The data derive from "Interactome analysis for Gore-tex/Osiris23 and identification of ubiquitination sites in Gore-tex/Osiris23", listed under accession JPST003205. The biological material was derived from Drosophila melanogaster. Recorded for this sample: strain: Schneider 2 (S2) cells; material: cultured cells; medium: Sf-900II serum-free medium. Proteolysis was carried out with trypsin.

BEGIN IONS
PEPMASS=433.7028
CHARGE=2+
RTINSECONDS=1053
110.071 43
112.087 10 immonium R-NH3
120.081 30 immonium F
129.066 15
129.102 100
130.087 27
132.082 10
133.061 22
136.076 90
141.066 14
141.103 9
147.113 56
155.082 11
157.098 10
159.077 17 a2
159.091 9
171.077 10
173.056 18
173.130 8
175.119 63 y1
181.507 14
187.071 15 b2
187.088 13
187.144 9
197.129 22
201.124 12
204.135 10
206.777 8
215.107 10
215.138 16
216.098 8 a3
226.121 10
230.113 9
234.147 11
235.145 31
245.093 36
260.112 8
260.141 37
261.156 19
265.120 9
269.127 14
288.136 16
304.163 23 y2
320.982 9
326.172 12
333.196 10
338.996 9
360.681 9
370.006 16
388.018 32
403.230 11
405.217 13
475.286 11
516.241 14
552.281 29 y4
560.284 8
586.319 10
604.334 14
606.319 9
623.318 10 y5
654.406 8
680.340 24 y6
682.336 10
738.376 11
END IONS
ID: ADGAFTER
Estimated probability: 0.99
PTMs: none | Molecular formula: C36H55N11O14 | Precursor error: -2.2 ppm | Intensity explained: 19% | Bonds covered: 5 of 7 | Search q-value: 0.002 | Observed mass: 865.391 Da | Order not shown by the fragments: A1-D2, F5-T6